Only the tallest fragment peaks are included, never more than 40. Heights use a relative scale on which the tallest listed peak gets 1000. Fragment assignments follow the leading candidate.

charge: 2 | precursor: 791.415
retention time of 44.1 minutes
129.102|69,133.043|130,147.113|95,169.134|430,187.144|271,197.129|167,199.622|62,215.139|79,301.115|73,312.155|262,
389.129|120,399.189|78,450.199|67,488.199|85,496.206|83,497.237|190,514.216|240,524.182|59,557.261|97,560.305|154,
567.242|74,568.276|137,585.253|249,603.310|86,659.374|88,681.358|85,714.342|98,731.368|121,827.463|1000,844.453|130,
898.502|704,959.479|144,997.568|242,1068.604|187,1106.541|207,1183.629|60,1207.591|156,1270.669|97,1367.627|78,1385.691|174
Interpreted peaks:
y8+: 827.463
y9+: 898.502
a2+: 169.134
b3+: 312.155
b6+: 585.253
y10+: 997.568
b5+: 514.216
int. PAVND: 497.237
y11+: 1068.604
y14+: 1385.691
b2+: 197.129
y5+: 560.305
int. PAVNDA: 568.276
int. DSDA: 389.129
y13+: 1270.669
a6+: 557.261
y1+: 147.113
y6+: 659.374
b5-H2O+: 496.206
b4+: 399.189
b6-H2O+: 567.242
int. NDA: 301.115
y1-H2O+: 129.102
y12+: 1183.629
Putative IDs: {"PVDSDAVAPAVNDAIK": 0.99}
Observed mass: 1580.815 Da
Stretches of unproven order: P1-V2, P9-A10, N12-I15

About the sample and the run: Experimental condition: organism: Treponema phagedenis; material: cell pellet. Digestion: trypsin. MS used: Q Exactive.